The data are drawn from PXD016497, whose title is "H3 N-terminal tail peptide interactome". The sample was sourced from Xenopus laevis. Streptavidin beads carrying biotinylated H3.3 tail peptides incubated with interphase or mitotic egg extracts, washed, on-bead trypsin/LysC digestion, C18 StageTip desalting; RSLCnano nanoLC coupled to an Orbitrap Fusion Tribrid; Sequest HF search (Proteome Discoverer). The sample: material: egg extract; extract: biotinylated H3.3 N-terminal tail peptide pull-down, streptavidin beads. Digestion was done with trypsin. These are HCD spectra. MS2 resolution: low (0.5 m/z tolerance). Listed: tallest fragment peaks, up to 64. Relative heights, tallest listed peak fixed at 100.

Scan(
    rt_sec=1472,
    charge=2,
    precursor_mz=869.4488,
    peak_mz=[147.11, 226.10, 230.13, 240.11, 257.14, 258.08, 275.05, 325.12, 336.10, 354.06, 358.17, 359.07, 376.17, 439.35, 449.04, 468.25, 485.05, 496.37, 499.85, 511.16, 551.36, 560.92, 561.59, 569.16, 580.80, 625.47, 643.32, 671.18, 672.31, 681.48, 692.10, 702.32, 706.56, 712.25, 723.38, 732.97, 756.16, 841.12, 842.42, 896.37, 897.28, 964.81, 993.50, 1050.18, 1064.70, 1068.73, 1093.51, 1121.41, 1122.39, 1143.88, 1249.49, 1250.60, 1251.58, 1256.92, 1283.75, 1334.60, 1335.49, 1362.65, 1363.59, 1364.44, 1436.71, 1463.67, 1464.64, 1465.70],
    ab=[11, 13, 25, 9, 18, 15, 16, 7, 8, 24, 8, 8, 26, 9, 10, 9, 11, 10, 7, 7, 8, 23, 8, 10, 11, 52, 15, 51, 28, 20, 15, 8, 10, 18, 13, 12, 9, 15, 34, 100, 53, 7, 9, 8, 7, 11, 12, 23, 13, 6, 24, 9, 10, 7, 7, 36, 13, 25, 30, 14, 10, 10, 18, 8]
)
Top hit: LASRGGEPQPQQITQQ
Chance of being right: 99%
Lower-ranked matches: none
Elemental formula: C72H120N24O26
Theoretical neutral mass: 1736.8806 Da
Share of listed intensity explained: 52%
Bond coverage: 9 of 15
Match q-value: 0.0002
Protein match: DNA helicase (XELAEV_18034423mg, A0A974CE63)
Observed mass: 1736.883 Da
Order not fixed by the main ion series: L1-G5, G6-E7, P8-Q9
Interpreted peaks: [(147.11, "y1"), (257.14, "y2-H2O"), (275.05, "y2"), (358.17, "y3-H2O"), (359.07, "y3-NH3"), (376.17, "y3"), (468.25, "b5-NH3"), (485.05, "b5"), (625.47, "b12^2"), (643.32, "a7"), (671.18, "b7"), (672.31, "b7 13C"), (842.42, "y7"), (896.37, "b9"), (897.28, "b9 13C"), (993.50, "b10"), (1093.51, "a11"), (1121.41, "b11"), (1122.39, "b11 13C"), (1249.49, "b12"), (1250.60, "b12 13C"), (1362.65, "b13"), (1463.67, "b14")]